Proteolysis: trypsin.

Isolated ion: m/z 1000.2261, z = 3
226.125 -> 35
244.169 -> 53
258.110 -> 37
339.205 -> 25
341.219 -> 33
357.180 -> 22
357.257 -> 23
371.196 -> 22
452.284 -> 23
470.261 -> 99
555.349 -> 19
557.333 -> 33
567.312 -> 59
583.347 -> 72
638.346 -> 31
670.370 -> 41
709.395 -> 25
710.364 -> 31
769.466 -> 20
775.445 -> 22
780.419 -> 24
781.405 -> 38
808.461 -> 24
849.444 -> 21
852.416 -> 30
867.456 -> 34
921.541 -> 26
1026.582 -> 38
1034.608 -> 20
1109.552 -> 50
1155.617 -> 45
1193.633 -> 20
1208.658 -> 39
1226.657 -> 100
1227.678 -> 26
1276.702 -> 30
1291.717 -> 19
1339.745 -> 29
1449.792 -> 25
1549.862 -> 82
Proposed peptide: IVQEIPQLLDAAASPLIAEQEVLEALPK (99%)
Modifications: none
Calculated monoisotopic mass: 2997.6638 Da
Bonds covered: 14 of 27
Observed mass: 2997.656 Da
Order taken from the database: I1-Q3, P6-Q7, D10-A12, A13-S14, P15-L16, Q20-L23, E24-L26, P27-K28
Interpreted peaks: 244.169: y2 | 258.110: int QE | 339.205: int IPQ | 341.219: b3 | 452.284: int IPQL | 470.261: b4 | 555.349: a5 | 557.333: y5 | 567.312: int PQLLD | 583.347: b5 | 638.346: int PQLLDA | 670.370: y12^2+ | 775.445: y14^2+ | 808.461: b7 | 921.541: b8 | 1026.582: y9 | 1034.608: b9 | 1155.617: y10 | 1208.658: y23^2+ | 1226.657: y11 | 1291.717: b12 | 1339.745: y12 | 1449.792: b14 | 1549.862: y14